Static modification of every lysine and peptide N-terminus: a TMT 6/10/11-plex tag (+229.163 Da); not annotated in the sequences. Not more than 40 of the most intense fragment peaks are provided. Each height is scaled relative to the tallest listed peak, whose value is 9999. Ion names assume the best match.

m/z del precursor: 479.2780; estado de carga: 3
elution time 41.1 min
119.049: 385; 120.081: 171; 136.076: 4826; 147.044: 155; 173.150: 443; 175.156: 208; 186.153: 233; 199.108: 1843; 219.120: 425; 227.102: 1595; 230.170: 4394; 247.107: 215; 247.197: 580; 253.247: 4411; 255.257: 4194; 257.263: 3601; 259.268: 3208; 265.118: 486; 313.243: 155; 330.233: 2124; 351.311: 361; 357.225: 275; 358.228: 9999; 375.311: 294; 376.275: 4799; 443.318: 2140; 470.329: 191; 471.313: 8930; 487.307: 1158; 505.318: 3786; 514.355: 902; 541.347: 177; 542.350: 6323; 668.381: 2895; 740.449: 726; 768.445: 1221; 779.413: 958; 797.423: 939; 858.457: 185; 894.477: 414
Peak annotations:
376.275,y1 +K
505.318,y2 +E
668.381,y3 +Y
797.423,y4 +E
894.477,y5 +P
358.228,b1 +Q
471.313,b2 +L
542.350,b3 +A
768.445,b5 +PE
487.307,y2-H2O
779.413,y4-H2O
330.233,a1
443.318,a2
514.355,a3
740.449,a5
199.108,int PE-CO
227.102,int PE
136.076,Imm-Y
230.170,cleaved tag
Proposed sequence: QLAPEYEK
Chance of being right: 99%
Elemental formula: C60[13C]8H108N12[15N]2O19
Monoisotopic mass: 1434.8124 Da
Explained intensity: 75%
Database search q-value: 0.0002
Organism: Pisum sativum
Residues whose order the peaks leave open: none

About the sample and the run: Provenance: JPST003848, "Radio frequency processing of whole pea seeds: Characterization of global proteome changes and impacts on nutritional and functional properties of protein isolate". Taxonomy: Lathyrus oleraceus subsp. oleraceus. The protein sample was treated with trypsin for digestion. Acquired on Q Exactive.